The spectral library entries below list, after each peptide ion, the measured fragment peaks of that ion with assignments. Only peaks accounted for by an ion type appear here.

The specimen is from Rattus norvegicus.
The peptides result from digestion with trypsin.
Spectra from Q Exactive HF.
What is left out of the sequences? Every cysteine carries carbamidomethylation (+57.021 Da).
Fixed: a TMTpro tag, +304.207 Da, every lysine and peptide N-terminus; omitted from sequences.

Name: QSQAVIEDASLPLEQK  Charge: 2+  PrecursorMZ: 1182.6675
305.214 (8) "intact tag"
405.278 (3) "a1"
433.273 (19) "b1"
451.320 (19) "y1"
468.245 (2) "int. PLEQ"
520.305 (7) "b2"
562.351 (3) "y2-NH3"
579.378 (16) "y2"
620.369 (4) "a3"
630.354 (2) "b3-H2O"
648.364 (17) "b3"
690.409 (2) "y3-H2O"
691.407 (5) "a4"
708.421 (15) "y3"
719.401 (31) "b4"
790.474 (6) "a5"
818.469 (47) "b5"
821.505 (3) "y4"
900.544 (3) "y5-H2O"
901.534 (4) "y5-NH3"
903.557 (2) "a6"
918.557 (100) "y5"
931.553 (27) "b6"
1031.645 (12) "y6"
1060.596 (14) "b7"
1118.674 (10) "y7"
1158.597 (2) "b8-NH3"
1175.623 (26) "b8"
1189.711 (18) "y8"
1246.660 (16) "b9"
1304.740 (8) "y9"
1315.680 (12) "b10-H2O"
1333.692 (23) "b10"
1415.768 (2) "y10-H2O"
1418.780 (5) "a11"
1428.765 (23) "b11-H2O"
1433.781 (11) "y10"
1446.777 (17) "b11"
1546.865 (12) "y11"
1645.933 (4) "y12"
1656.913 (3) "b13"
1716.971 (3) "y13"
1785.953 (3) "b14"
1914.019 (2) "b15"
1932.054 (3) "y15"
2364.326 (86) "prec"
Confidence: confident, 99%

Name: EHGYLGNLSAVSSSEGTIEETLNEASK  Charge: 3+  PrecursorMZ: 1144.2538
305.214 (6) "intact tag"
434.257 (11) "b1"
451.319 (33) "y1"
538.351 (54) "y2"
609.388 (55) "y3"
628.337 (10) "b3"
720.420 (7) "y4-H2O"
738.431 (34) "y4"
763.404 (10) "a4"
791.400 (35) "b4"
835.447 (5) "y5-NH3"
852.473 (71) "y5"
876.490 (8) "a5"
904.484 (42) "b5"
961.505 (23) "b6"
965.558 (33) "y6"
1047.553 (12) "a7"
1066.605 (37) "y7"
1075.548 (84) "b7"
1160.637 (22) "a8"
1188.632 (93) "b8"
1195.648 (29) "y8"
1257.653 (73) "b9-H2O"
1275.664 (56) "b9"
1307.668 (6) "y9-NH3"
1311.665 (7) "y23-H2O++"
1318.707 (10) "a10"
1324.691 (45) "y9"
1328.690 (100) "b10-H2O"
1346.701 (76) "b10"
1417.775 (14) "a11"
1428.745 (6) "b11-NH3"
1437.777 (13) "y10"
1445.770 (90) "b11"
1514.790 (26) "b12-H2O"
1532.802 (27) "b12"
1595.844 (15) "y12"
1601.823 (16) "b13-H2O"
1619.833 (9) "b13"
1688.853 (16) "b14-H2O"
1706.870 (7) "b14"
1817.894 (13) "b15-H2O"
1835.908 (17) "b15"
1892.928 (15) "b16"
1975.965 (41) "b17-H2O"
1993.975 (16) "b17"
Confidence: confident, 99%